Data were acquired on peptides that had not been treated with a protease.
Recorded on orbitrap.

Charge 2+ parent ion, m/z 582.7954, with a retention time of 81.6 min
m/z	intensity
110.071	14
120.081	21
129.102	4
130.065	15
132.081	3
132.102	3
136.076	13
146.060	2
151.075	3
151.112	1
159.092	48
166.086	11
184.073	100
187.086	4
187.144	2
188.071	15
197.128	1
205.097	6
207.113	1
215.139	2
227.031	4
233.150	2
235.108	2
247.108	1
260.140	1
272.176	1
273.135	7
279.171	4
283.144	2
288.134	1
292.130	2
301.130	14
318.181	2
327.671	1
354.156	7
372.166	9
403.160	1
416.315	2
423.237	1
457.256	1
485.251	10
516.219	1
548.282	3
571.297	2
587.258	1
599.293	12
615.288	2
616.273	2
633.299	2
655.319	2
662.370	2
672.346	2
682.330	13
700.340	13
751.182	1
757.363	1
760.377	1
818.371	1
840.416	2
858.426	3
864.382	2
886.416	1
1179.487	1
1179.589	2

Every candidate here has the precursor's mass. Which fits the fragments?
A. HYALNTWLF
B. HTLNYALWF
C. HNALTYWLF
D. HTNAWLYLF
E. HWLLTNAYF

Answer A: HYALNTWLF. Matched b and y ions: 8 for A, 2 for B, 4 for C, 3 for D and 2 for E.

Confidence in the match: firm
Identified fragments: 159.09 [W immonium], 120.08 [F immonium], 301.13 [b2], 110.07 [H immonium], 136.08 [Y immonium], 682.33 [b6-H2O], 700.34 [b6], 599.29 [b5], 166.09 [y1], 485.25 [b4], 372.17 [b3], 354.16 [b3-H2O], 273.14 [a2], 279.17 [y2], 548.28 [y4-H2O], 858.43 [a7], 672.35 [a6], 571.30 [a5], 235.11 [int. YA], 457.26 [a4], 207.11 [int. YA-CO], 288.13 [int. TW], 886.42 [b7], 260.14 [int. TW-CO]